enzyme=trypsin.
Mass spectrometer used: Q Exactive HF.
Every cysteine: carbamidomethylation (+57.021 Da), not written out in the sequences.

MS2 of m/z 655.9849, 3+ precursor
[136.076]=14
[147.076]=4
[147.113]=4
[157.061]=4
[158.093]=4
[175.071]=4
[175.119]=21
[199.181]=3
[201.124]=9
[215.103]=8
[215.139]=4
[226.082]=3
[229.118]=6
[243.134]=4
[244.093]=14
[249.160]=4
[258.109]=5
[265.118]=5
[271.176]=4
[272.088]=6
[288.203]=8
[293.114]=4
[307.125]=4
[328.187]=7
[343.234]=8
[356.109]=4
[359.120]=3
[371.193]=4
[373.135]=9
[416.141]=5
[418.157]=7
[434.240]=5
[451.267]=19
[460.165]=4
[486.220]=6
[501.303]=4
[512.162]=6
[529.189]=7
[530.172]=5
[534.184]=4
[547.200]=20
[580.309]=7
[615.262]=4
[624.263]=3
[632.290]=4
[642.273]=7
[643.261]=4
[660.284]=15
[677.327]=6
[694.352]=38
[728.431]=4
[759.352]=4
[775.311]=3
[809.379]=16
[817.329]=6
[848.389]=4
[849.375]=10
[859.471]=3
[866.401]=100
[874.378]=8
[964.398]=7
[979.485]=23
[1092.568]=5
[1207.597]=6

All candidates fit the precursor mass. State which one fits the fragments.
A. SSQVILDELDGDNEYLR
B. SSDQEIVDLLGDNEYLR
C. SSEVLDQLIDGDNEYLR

SSDQEIVDLLGDNEYLR (B).

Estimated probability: 0.99
Annotation:
imm(Y)	136.08
a2	147.08
b2-H2O	157.06
y1-NH3	158.09
b2	175.07
y1	175.12
internal DL-CO	201.12
internal VD	215.10
internal EI-CO	215.14
internal DL	229.12
internal EI	243.13
internal DQ	244.09
internal QE	258.11
internal EY-CO	265.12
y2-NH3	271.18
b3-H2O	272.09
y2	288.20
internal EY	293.11
internal IVD	328.19
internal DNE	359.12
internal QEI	371.19
internal DQE	373.14
internal GDNE	416.14
b4	418.16
y3-NH3	434.24
y3	451.27
internal SDQE	460.17
internal DQEI	486.22
b5-H2O	529.19
b5-NH3	530.17
b5	547.20
y4	580.31
a6	632.29
b6-H2O	642.27
b6-NH3	643.26
b6	660.28
y5-NH3	677.33
y5	694.35
b7	759.35
y6	809.38
y7-H2O	848.39
y7-NH3	849.38
y7	866.40
b8	874.38
y8	979.49
y9	1092.57
y10	1207.60